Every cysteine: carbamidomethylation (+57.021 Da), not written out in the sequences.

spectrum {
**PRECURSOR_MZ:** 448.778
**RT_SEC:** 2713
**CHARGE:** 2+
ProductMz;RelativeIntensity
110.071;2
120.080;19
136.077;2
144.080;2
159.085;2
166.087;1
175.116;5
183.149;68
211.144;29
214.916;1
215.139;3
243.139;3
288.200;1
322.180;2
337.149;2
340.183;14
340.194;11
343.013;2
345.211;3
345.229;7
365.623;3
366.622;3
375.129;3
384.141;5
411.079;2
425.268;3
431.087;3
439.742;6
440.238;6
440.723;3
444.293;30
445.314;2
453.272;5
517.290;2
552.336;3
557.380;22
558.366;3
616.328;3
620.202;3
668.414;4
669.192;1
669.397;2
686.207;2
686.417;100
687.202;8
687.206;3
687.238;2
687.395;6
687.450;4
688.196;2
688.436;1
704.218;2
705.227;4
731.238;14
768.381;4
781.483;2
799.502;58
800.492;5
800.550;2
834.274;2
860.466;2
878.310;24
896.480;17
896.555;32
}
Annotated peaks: 175.116 (y1 +R), 288.200 (y2 +L), 345.229 (y3 +G), 444.293 (y4 +V), 557.380 (y5 +I), 686.417 (y6 +E), 799.502 (y7 +L), 211.144 (b2 +PL), 340.183 (b3 +E), 453.272 (b4 +I), 552.336 (b5 +V), 668.414 (y6-H2O), 669.397 (y6-NH3), 781.483 (y7-H2O), 322.180 (b3-H2O), 183.149 (a2), 896.555 (precursor)
Rank 1: PLEIVGLR 0.99
PTMs: none
Share of listed intensity explained: 65%
Cleavages seen: 7 of 7

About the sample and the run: The proteins were cleaved with trypsin. The instrument used was Orbitrap Fusion.